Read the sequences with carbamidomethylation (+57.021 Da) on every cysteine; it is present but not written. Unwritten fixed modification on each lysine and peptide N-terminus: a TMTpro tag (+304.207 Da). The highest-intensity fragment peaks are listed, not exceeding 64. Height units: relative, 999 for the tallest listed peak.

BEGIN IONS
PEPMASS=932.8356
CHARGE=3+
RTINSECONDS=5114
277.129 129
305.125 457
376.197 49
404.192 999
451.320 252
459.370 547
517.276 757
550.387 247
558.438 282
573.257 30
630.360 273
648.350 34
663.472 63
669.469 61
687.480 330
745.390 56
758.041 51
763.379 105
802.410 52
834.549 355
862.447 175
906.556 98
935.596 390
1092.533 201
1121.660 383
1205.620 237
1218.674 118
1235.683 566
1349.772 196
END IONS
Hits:
#1 DDLDVTELTNEDLLDQLVK: 99%
Modified residues: only the fixed ones
Error: -3.1 ppm
Share of listed intensity explained: 19%
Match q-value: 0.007
Protein match: Lamina-associated polypeptide 2, isoform alpha (TMPO, P42166)
Neutral mass: 2795.485 Da
Annotated peaks:
- 451.320: y1
- 550.387: y2
- 648.350: b3
- 663.472: y3
- 763.379: b4
- 862.447: b5
- 906.556: y5
- 1092.533: b7
- 1205.620: b8

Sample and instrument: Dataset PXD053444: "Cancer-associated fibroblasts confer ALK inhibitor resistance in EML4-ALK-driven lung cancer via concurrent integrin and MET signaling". Sample organism: Homo sapiens. Sample conditions: run type: fraction series; extract: whole proteome (no phospho-enrichment); tmt channels: vehicle (DMSO) or ALK inhibitor (AL1), monoculture or coculture with fibroblasts, 4 replicates each; fraction: 10. Enzymatic digestion was performed using trypsin. Source instrument: Q Exactive.